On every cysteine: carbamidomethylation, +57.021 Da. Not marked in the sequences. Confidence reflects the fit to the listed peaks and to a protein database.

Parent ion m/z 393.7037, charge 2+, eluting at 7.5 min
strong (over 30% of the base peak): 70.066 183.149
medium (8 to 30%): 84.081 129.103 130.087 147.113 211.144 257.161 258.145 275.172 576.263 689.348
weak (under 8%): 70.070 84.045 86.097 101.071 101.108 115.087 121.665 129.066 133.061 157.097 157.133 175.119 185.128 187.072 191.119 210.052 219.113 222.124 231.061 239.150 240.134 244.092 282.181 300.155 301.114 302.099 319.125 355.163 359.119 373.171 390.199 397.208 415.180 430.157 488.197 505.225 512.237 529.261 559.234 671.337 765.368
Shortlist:
#1 PLADDQK (0.99)
Mods: none; Chemical formula: C33H55N9O13; Theoretical neutral mass: 785.3919 Da; Matched intensity: 90%; Bond coverage: 6 of 6
Peaks accounted for: 70.066 = Imm-P, 84.045 = Imm-Q-NH3, 84.081 = Imm-K-NH3, 86.097 = Imm-L/I, 101.071 = Imm-Q, 101.108 = Imm-K, 129.103 = y1-H2O, 130.087 = y1-NH3, 147.113 = y1, 157.133 = internal LA-CO, 183.149 = a2, 185.128 = internal LA, 187.072 = internal AD, 211.144 = b2, 231.061 = internal DD, 244.092 = internal DQ, 257.161 = y2-H2O, 258.145 = y2-NH3, 275.172 = y2, 282.181 = b3, 300.155 = internal LAD, 302.099 = internal ADD, 359.119 = internal DDQ, 373.171 = y3-NH3, 390.199 = y3, 397.208 = b4, 415.180 = internal LADD, 430.157 = internal ADDQ, 488.197 = y4-NH3, 505.225 = y4, 512.237 = b5, 559.234 = y5-NH3, 576.263 = y5, 671.337 = y6-H2O, 689.348 = y6

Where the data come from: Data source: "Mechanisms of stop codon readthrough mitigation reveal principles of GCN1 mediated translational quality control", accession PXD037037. The study's record names Caenorhabditis elegans and Homo sapiens. Cleavage enzyme: trypsin. How were the spectra acquired? On Q Exactive HF, using HCD.